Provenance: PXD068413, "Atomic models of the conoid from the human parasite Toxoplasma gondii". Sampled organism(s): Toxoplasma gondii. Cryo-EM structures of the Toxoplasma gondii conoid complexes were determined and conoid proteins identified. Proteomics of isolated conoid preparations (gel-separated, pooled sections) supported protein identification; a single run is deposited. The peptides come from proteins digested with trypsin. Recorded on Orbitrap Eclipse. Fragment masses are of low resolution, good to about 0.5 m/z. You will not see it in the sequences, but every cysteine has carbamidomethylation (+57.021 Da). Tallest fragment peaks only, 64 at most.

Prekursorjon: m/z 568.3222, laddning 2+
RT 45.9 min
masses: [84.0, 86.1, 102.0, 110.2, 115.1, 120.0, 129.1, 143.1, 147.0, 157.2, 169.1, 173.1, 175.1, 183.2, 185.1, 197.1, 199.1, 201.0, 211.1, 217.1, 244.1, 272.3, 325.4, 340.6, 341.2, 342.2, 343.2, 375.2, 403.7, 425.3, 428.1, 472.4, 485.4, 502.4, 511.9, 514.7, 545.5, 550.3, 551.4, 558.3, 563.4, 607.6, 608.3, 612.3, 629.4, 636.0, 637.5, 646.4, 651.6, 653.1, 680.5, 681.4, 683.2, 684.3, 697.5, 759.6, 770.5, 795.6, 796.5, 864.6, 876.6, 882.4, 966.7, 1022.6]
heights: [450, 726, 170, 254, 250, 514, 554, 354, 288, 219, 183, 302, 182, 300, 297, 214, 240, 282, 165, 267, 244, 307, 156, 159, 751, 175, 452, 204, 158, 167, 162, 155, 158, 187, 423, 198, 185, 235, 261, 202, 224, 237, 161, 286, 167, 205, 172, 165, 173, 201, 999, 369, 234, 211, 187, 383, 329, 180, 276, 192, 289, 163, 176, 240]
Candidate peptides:
- AAEAIPLEPPK: 99%
Modifications: none | Monoisotopic mass: 1134.6285 Da | Precursor mass error: +1.2 ppm | Intensity explained: 32% | Cleavages seen: 6 of 10 | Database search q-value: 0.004 | Source protein: Uncharacterized protein (TGME49_238380, A0A125YKM9) | Position in protein: 238-248 | Taxon: Toxoplasma gondii | Measured neutral mass: 1134.630 Da | Stretches of unproven order: P6-E8
Ion assignments: 680.5: y6+ | 341.2: y3+ | 86.1: imm(L/I) | 129.1: y1-H2O+ | 343.2: b4+ | 681.4: y6+ M+1 | 143.1: b2+ | 272.3: b3+ | 147.0: y1+ | 115.1: a2+ | 244.1: y2+ or a3+ | 864.6: y8+